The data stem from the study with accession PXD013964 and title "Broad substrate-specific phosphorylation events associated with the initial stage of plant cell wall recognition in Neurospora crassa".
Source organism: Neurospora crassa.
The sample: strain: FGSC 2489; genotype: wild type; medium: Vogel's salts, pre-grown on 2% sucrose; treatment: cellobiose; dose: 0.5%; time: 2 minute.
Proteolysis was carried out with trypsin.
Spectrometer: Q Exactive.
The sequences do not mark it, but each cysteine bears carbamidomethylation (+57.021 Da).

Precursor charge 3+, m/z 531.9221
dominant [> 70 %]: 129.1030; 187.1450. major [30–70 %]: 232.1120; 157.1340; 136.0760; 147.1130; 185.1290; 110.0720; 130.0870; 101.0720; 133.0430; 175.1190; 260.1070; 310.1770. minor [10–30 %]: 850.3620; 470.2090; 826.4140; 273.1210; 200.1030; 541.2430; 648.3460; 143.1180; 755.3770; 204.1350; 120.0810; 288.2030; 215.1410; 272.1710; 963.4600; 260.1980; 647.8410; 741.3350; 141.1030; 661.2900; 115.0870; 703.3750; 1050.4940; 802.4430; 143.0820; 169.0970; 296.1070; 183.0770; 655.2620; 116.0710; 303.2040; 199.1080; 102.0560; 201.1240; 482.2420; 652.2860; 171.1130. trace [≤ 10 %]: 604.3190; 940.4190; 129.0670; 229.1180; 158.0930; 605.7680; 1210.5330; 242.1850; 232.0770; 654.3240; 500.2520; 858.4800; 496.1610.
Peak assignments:
mz,ion
101.07,imm Q
110.07,imm H
129.10,y1-18
130.09,y1-17
133.04,imm C(cam)
136.08,imm Y
147.11,y1
157.13,a2
185.13,b2
310.18,y2
470.21,y3
482.24,y8(2+)
541.24,y4
605.77,y10(2+)
654.32,y5
661.29,y11-17(2+)
755.38,y6
826.41,y7
940.42,b9
963.46,y8
1050.49,y9
1210.53,y10
Peptide candidates:
* IAAQCSHATLACYK | 0.99
PTMs: only the fixed ones | Explained intensity: 49% | Cleavages seen: 11 of 13 | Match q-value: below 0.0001 | Protein match: peptidyl-tRNA hydrolase (NCU01501, F5HBQ5) | Position in protein: 225-238 | Species: Neurospora crassa | Observed mass: 1592.744 Da